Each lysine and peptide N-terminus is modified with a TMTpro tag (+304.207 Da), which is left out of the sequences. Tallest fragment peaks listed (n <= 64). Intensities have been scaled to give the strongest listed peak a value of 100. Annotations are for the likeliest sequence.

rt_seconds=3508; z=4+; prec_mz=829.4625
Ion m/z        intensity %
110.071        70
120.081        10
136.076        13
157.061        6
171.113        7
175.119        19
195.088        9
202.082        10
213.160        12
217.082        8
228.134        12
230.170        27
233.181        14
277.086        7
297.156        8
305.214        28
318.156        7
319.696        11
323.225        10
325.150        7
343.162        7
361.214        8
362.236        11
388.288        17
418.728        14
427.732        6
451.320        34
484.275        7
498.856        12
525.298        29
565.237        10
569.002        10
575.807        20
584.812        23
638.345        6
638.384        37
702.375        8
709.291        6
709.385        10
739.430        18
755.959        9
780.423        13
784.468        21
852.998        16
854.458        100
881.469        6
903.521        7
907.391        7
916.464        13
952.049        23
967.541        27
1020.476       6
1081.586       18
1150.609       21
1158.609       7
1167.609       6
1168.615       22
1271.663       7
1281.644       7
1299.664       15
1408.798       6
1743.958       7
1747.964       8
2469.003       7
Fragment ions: 451.320: y1, 498.856: y3++, 755.959: y8++, 784.468: y9++, 852.998: y10++, 569.002: y10+++, 903.521: y11++, 952.049: y12++, 362.236: b1, 525.298: b2, 638.384: b3, 739.430: b4, 854.458: b5, 967.541: b6, 1081.586: b7, 1168.615: b8, 1299.664: b9, 1150.609: b8-H2O, 1281.644: b9-H2O, 1271.663: a9, 195.088: int HG, 202.082: int NS, 217.082: int TD, 228.134: int LN, 343.162: int DLN, 565.237: int PTHGGD, 110.071: H immonium, 136.076: Y immonium, 305.214: tag ion
Possible sequences:
#1 GYLTDLNSMIPTHGGDINDIKK | near certain
Modified residues: only the fixed ones; Molecular formula: C128[13C]21H243N31[15N]6O44S; Monoisotopic mass: 3313.8162 Da; Precursor mass error: +1.4 ppm; Explained intensity: 63%; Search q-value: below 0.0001; Source protein: Pre-mRNA-processing factor 6 (PRPF6, O94906); Species: Homo sapiens; Measured neutral mass: 3313.821 Da; Order not shown by the fragments: G15-D19, I20-K21

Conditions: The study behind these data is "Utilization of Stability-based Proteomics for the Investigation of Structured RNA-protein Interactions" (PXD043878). The sample was taken from Homo sapiens. Conditions of this sample: strain: LNCaP; material: nuclear lysate. Digestion enzyme: trypsin. These are HCD spectra acquired on Orbitrap Exploris 480.